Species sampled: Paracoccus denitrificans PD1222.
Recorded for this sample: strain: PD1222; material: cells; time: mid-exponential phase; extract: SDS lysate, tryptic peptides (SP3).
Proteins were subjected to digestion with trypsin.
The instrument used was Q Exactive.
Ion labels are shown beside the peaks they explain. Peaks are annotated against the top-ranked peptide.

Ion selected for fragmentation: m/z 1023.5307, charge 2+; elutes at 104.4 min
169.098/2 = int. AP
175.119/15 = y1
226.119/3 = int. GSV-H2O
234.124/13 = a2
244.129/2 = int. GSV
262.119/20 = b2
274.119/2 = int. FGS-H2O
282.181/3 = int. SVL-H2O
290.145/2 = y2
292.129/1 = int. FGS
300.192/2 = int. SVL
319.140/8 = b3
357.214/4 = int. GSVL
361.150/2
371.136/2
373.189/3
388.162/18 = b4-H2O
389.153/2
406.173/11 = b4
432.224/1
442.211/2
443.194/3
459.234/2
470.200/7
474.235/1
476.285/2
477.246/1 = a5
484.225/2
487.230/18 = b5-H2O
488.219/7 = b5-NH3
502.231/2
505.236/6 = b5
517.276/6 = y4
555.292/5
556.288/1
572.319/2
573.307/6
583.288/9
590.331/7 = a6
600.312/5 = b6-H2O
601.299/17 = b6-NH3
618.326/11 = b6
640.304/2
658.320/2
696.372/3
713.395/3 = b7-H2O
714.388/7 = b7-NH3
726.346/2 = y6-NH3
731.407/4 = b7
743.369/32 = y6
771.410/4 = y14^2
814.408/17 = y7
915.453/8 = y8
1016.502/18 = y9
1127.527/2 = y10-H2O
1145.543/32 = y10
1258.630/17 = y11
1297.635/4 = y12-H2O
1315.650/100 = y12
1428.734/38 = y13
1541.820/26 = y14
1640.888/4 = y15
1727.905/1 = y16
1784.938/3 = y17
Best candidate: NFGSVLIGIETTAPENLDR
Conf.: high, 99%
PTMs: none
Elemental formula: C89H144N24O31
Calculated monoisotopic mass: 2045.0429 Da
Precursor mass error: +1.9 ppm
Matched intensity: 89%
Species: Paracoccus denitrificans
Measured neutral mass: 2045.047 Da
Order not shown by the fragments: N1-F2, P14-E15, N16-L17